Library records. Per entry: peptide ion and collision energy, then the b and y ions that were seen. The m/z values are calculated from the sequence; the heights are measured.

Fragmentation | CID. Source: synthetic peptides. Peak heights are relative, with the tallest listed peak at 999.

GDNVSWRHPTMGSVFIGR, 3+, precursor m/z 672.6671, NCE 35
232.140=15 <y2>,287.099=47 <b3>,
296.184=7 <y5^2+>,339.700=14 <y6^2+>,
345.224=35 <y3>,368.211=13 <y7^2+>,
386.167=45 <b4>,408.193=10 <b7^2+>,
473.199=37 <b5>,476.723=106 <b8^2+>,
484.255=7 <y9^2+>,492.293=164 <y4>,
525.249=86 <b9^2+>,532.781=252 <y10^2+>,
575.773=236 <b10^2+>,591.361=85 <y5>,
601.311=86 <y11^2+>,641.293=156 <b11^2+>,
678.393=51 <y6>,713.320=32 <b13^2+>,
735.415=294 <y7>,762.854=65 <b14^2+>,
772.401=339 <y13^2+>,815.379=52 <b7>,
815.917=999 <y14^2+>,836.388=53 <b15^2+>,
865.451=91 <y15^2+>,866.455=336 <y8>,
892.930=31 <b16^2+>,921.441=58 <b17^2+>,
922.473=42 <y16^2+>,952.438=457 <b8>,
967.503=105 <y9>,979.986=18 <y17^2+>,
1049.491=3 <b9>,1064.556=105 <y10>,
1150.539=6 <b10>,1201.615=12 <y11>

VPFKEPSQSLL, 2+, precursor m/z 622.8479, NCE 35
197.128=30 <b2>,245.186=42 <y2>,
332.218=19 <y3>,344.197=42 <b3>,
393.213=12 <b7^2+>,451.253=18 <y8^2+>,
457.243=24 <b8^2+>,460.277=12 <y4>,
472.292=64 <b4>,500.759=126 <b9^2+>,
524.787=53 <y9^2+>,547.309=37 <y5>,
557.301=571 <b10^2+>,573.314=999 <y10^2+>,
601.334=136 <b5>,644.361=145 <y6>,
698.387=19 <b6>,773.404=44 <y7>,
785.419=22 <b7>,901.499=89 <y8>,
913.478=111 <b8>,1000.510=78 <b9>,
1048.567=149 <y9>,1113.594=14 <b10>,
1145.620=22 <y10>

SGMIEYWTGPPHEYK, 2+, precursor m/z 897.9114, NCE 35
276.101=21 <b3>,310.176=78 <y2>,
389.185=42 <b4>,414.206=3 <y7^2+>,
439.219=39 <y3>,518.228=89 <b5>,
576.278=60 <y4>,639.301=35 <y10^2+>,
673.330=59 <y5>,678.806=6 <b12^2+>,
681.291=172 <b6>,703.822=67 <y11^2+>,
743.327=10 <b13^2+>,760.364=162 <y12^2+>,
770.383=919 <y6>,824.859=42 <b14^2+>,
825.885=77 <y13^2+>,827.405=999 <y7>,
854.395=19 <y14^2+>,867.371=201 <b7>,
928.452=749 <y8>,968.418=207 <b8>,
1025.440=159 <b9>,1114.532=673 <y9>,
1122.492=31 <b10>,1219.545=9 <b11>,
1277.595=533 <y10>,1356.604=104 <b12>,
1406.638=248 <y11>,1485.647=190 <b13>,
1519.722=20 <y12>,1648.710=97 <b14>,
1650.762=10 <y13>

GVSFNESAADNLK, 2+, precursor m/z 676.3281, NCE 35
244.129=71 <b3>,260.197=56 <y2>,
359.690=7 <y7^2+>,374.240=135 <y3>,
391.198=43 <b4>,424.211=12 <y8^2+>,
481.233=42 <y9^2+>,489.267=531 <y4>,
505.241=64 <b5>,554.767=93 <y10^2+>,
560.304=484 <y5>,598.283=999 <y11^2+>,
631.341=380 <y6>,634.283=177 <b6>,
647.817=190 <y12^2+>,718.373=855 <y7>,
721.315=53 <b7>,792.352=113 <b8>,
847.416=375 <y8>,863.389=151 <b9>,
961.458=582 <y9>,978.416=107 <b10>,
1092.459=50 <b11>,1108.527=168 <y10>,
1195.559=243 <y11>,1205.543=95 <b12>

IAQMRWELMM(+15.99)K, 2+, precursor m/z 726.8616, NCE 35
294.148=224 <y2>,300.668=24 <b5^2+>,
313.187=82 <b3>,334.161=9 <y5^2+>,
393.708=35 <b6^2+>,425.189=199 <y3>,
427.201=19 <y6^2+>,444.228=52 <b4>,
458.229=23 <b7^2+>,505.252=29 <y7^2+>,
514.771=60 <b8^2+>,538.273=406 <y4>,
570.772=94 <y8^2+>,580.291=425 <b9^2+>,
600.329=196 <b5>,634.801=285 <y9^2+>,
653.809=161 <b10^2+>,667.315=132 <y5>,
786.408=87 <b6>,853.395=143 <y6>,
915.451=999 <b7>,1009.496=95 <y7>,
1028.535=627 <b8>,1140.536=83 <y8>,
1159.575=953 <b9>,1268.595=29 <y9>,
1306.610=321 <b10>,1339.632=21 <y10>

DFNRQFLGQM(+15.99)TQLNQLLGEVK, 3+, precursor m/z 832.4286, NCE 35
246.181=62 <y2>,263.103=17 <b2>,
267.127=4 <b4^2+>,331.156=14 <b5^2+>,
375.224=47 <y3>,377.146=18 <b3>,
432.245=518 <y4>,461.233=38 <b7^2+>,
507.303=30 <y9^2+>,533.247=70 <b4>,
545.329=333 <y5>,571.332=187 <y10^2+>,
621.856=81 <y11^2+>,627.290=231 <b10^2+>,
658.413=314 <y6>,661.305=157 <b5>,
677.814=156 <b11^2+>,695.374=200 <y12^2+>,
741.843=595 <b12^2+>,759.403=185 <y13^2+>,
786.472=256 <y7>,787.914=647 <y14^2+>,
798.385=768 <b13^2+>,808.374=317 <b6>,
844.456=145 <y15^2+>,855.407=172 <b14^2+>,
900.515=690 <y8>,917.990=94 <y16^2+>,
921.458=905 <b7>,975.978=400 <b16^2+>,
978.479=194 <b8>,982.019=130 <y17^2+>,
1013.599=561 <y9>,1032.520=826 <b17^2+>,
1060.070=166 <y18^2+>,1061.031=231 <b18^2+>,
1106.538=236 <b9>,1117.092=274 <y19^2+>,
1125.552=772 <b19^2+>,1141.658=173 <y10>,
1175.086=999 <b20^2+>,1190.626=11 <y20^2+>,
1242.705=183 <y11>,1253.573=85 <b10>,
1354.621=40 <b11>,1389.741=69 <y12>,
1482.679=18 <b12>,1517.799=61 <y13>,
1574.821=12 <y14>,1595.763=12 <b13>,
1687.905=1 <y15>,1709.806=1 <b14>,
1837.865=4 <b15>

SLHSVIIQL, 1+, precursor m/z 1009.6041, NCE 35
338.182=30 <b3>,373.245=3 <y3>,
425.214=48 <b4>,486.329=6 <y4>,
524.283=220 <b5>,585.397=14 <y5>,
637.367=735 <b6>,672.429=13 <y6>,
750.451=999 <b7>,809.488=165 <y7>,
878.509=807 <b8>,922.572=6 <y8>